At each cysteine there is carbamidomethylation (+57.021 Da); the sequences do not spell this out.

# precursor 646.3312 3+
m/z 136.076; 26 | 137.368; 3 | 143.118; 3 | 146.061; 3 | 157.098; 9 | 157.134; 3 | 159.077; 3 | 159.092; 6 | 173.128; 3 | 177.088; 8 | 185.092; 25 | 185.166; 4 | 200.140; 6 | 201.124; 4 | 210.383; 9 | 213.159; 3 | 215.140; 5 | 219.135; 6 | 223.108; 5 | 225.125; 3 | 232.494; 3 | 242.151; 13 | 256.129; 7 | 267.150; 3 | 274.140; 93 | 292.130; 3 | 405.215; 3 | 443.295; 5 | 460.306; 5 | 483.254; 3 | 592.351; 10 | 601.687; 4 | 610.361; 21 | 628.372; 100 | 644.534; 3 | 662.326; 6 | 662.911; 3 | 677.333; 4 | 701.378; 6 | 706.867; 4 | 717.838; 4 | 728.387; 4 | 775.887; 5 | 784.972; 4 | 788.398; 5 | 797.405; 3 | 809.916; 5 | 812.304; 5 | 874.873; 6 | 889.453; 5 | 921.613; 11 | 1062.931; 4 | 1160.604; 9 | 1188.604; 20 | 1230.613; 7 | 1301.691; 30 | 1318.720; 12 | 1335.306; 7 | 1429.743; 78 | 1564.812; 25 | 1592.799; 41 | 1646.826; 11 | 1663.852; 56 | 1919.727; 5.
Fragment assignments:
immonium Y 136.076
PS-CO internal 157.098
y_2-H2O 159.077
y_2 177.088
PS internal 185.092
LV-CO internal 185.166
b_2 200.140
LV internal 213.159
LQ internal 242.151
y_3-H2O 256.129
y_3 274.140
QY internal 292.130
LQY internal 405.215
b_12-NH3++ 706.867
b_13-NH3++ 788.398
a_10 1160.604
b_10 1188.604
b_11 1301.691
b_12 1429.743
a_13 1564.812
b_13 1592.799
b_14-NH3 1646.826
b_14 1663.852
Match: AKENDFDRLVLQYAPSA
Est. probability: 90%
Competing matches: -
Mods: none | Elemental formula: C86H133N23O28 | Monoisotopic mass: 1935.9690 Da | Precursor mass error: +1.4 ppm | Share of listed intensity explained: 60% | Bond coverage: 7 of 16 | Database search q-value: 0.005 | Protein's organism: Homo sapiens | Precursor neutral mass: 1935.972 Da | Order taken from the database: A1-K2, E3-V10, S16-A17

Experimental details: Organism(s): Homo sapiens. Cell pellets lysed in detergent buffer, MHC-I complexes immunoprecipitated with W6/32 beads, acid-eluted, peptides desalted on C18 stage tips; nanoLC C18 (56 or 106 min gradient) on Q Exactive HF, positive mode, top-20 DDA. Experimental condition: strain: Fibro-iPSC; material: cells; treatment: untreated; extract: MHC class I immunoprecipitation (W6/32). Data were acquired on peptides that had not been treated with a protease. Instrument = Q Exactive HF.